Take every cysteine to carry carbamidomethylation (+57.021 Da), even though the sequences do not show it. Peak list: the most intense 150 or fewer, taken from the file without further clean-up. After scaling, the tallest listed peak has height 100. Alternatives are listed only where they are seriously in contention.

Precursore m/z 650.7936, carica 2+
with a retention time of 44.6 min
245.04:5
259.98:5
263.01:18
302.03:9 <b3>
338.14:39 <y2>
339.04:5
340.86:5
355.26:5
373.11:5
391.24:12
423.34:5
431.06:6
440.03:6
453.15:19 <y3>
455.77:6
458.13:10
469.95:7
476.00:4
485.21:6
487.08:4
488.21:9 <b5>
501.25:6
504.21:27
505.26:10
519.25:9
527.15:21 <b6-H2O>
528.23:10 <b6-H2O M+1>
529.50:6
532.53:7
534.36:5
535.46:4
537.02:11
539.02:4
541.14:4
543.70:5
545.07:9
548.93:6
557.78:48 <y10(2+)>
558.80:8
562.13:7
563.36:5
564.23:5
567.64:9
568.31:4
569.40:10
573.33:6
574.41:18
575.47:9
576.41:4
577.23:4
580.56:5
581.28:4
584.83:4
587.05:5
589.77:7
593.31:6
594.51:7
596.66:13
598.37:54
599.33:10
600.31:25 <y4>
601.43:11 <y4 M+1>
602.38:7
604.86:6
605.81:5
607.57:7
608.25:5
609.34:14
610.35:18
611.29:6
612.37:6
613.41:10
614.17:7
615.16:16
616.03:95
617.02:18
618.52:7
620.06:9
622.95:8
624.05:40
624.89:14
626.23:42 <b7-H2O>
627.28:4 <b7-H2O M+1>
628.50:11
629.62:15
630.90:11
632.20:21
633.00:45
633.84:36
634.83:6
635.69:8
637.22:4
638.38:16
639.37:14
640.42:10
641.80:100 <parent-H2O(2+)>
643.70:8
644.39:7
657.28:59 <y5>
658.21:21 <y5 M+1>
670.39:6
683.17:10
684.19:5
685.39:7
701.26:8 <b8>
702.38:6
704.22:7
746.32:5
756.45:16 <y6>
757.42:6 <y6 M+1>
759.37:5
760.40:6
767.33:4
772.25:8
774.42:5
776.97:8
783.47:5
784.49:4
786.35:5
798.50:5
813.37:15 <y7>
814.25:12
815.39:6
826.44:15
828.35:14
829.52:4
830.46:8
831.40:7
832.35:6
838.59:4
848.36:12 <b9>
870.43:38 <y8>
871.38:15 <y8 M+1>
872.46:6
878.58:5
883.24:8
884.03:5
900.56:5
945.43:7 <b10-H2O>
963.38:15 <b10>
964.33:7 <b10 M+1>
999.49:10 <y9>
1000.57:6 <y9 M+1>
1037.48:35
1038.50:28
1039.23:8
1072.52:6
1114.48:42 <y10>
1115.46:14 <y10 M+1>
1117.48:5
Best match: SVDEGGVGFDYR, probability 0.99
Modified residues: none
Elemental formula: C56H81N15O21
Theoretical neutral mass: 1299.5731 Da
Mass error: -0.4 ppm
Intensity explained: 34%

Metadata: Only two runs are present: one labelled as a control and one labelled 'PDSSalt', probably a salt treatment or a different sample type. Digest: trypsin. Fragmentation technique: CID. Fragment masses are of low resolution, good to about 0.5 m/z.